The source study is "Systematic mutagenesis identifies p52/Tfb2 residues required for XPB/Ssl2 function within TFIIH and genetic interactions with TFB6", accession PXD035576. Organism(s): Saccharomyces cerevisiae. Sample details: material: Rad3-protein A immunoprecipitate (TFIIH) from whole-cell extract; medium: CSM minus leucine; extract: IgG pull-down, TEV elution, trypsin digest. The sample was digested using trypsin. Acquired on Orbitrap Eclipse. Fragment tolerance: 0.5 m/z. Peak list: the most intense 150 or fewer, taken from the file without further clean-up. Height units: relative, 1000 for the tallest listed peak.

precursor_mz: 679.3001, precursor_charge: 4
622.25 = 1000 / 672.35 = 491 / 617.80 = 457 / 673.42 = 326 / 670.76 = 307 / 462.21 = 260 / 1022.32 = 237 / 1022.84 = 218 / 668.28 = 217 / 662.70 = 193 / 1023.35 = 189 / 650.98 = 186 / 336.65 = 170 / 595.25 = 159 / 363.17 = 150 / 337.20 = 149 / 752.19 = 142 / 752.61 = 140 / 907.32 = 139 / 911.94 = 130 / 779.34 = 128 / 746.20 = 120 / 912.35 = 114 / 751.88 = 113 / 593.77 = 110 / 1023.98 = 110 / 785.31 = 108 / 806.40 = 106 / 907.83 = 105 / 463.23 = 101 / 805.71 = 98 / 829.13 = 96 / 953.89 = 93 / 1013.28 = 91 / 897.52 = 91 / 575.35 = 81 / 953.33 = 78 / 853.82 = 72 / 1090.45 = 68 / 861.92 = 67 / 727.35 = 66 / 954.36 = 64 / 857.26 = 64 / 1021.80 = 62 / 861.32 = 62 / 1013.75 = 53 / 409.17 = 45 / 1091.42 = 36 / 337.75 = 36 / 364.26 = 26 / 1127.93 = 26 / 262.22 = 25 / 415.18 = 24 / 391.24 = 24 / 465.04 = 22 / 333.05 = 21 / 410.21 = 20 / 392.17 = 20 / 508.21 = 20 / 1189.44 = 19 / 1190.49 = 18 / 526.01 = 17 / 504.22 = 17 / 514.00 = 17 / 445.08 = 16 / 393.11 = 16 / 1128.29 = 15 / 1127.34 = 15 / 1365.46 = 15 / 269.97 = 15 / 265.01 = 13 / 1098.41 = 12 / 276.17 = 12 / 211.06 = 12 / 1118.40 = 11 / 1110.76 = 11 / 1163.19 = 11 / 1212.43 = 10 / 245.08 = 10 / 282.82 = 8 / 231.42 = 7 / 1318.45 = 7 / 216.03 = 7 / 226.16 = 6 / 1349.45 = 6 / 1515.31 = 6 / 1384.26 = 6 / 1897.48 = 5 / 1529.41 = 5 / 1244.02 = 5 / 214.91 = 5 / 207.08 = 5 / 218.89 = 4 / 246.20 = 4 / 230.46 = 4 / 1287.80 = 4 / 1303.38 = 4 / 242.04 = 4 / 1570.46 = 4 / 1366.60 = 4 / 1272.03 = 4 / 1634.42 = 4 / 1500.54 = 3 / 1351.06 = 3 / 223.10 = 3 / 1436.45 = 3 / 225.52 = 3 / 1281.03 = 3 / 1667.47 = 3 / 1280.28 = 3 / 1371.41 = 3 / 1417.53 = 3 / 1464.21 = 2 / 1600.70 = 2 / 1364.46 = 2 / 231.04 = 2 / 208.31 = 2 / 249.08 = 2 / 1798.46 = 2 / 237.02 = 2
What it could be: not identified